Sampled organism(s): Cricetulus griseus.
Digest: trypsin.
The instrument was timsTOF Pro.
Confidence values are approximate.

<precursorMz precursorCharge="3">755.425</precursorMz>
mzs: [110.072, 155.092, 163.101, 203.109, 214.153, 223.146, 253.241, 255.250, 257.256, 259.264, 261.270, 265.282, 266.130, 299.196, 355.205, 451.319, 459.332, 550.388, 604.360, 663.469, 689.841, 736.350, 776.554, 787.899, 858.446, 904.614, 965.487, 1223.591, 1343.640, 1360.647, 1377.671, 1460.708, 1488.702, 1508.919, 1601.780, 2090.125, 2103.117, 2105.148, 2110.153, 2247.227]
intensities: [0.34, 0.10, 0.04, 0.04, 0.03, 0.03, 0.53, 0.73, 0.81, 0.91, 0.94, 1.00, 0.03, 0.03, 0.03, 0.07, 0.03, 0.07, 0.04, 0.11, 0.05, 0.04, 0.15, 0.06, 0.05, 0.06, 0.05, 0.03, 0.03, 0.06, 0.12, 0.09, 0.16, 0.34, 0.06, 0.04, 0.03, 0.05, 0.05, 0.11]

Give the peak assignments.
110.072 is immonium H | 451.319 is y1 | 550.388 is y2 | 604.360 is b3 | 663.469 is y3 | 736.350 is b11-NH3 2+ | 776.554 is y4 | 904.614 is y5 | 965.487 is b6 | 1223.591 is b9 | 1360.647 is b10 | 1460.708 is a11 | 1488.702 is b11 | 1601.780 is b12

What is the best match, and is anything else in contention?
[+304.2071]-AVEMTENGSHQLIVK[+304.2071]
Est. probability: 99%

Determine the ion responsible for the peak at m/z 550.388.
Identity of m/z 550.388: y2 - the last 2 residues (VK), charge 1+.

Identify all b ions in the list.
b3, b6, b9, b10, b11 and b12.